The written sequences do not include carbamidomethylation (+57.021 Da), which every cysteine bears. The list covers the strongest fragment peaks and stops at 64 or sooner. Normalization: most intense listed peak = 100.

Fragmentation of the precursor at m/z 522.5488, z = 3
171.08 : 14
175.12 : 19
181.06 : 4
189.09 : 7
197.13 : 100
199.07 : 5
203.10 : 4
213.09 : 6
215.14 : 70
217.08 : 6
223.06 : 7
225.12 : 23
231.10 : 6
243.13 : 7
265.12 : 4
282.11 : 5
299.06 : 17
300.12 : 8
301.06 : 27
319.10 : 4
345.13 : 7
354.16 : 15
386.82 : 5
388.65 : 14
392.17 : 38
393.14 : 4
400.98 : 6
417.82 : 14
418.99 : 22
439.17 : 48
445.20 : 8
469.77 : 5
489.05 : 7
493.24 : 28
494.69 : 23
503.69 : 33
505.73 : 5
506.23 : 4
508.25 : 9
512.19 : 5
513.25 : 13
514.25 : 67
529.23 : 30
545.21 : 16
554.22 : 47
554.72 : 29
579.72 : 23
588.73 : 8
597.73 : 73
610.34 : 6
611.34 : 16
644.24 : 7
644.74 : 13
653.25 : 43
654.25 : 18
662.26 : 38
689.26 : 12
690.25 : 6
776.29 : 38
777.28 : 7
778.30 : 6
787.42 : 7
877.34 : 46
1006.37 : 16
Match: Q(deam)IESTETSCHGCR
Probability: 0.99
Calculated monoisotopic mass: 1564.6246 Da
Share of listed intensity explained: 58%
Backbone bonds with an ion: 10 of 12
Source protein: E3 ubiquitin-protein ligase RNF114 (RNF114, Q9Y508)
Measured neutral mass: 1564.625 Da
Explained peaks:
m/z 171.08: int. ST-H2O
m/z 175.12: y1
m/z 189.09: int. ST
m/z 199.07: int. ES-H2O
m/z 203.10: int. TE-CO
m/z 213.09: int. TE-H2O
m/z 215.14: a2
m/z 217.08: int. ES
m/z 225.12: b2-H2O
m/z 231.10: int. TE
m/z 243.13: b2
m/z 265.12: y4 2+
m/z 345.13: y5 2+
m/z 354.16: b3-H2O
m/z 388.65: y6 2+
m/z 392.17: y3
m/z 439.17: y7 2+
m/z 494.69: y8-H2O 2+
m/z 503.69: y8 2+
m/z 529.23: y4
m/z 545.21: y9-H2O 2+
m/z 554.22: y9 2+
m/z 588.73: y10-H2O 2+
m/z 597.73: y10 2+
m/z 653.25: y11-H2O 2+
m/z 662.26: y11 2+
m/z 689.26: y5
m/z 776.29: y6
m/z 877.34: y7
m/z 1006.37: y8

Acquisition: Organism: Homo sapiens. Recorded for this sample: run type: fraction series; strain: Jurkat; material: cell lysate; extract: ubiquitinated peptides (COFRADIC enrichment); method: Q Exactive. Digest: trypsin. Spectra were acquired by HCD fragmentation.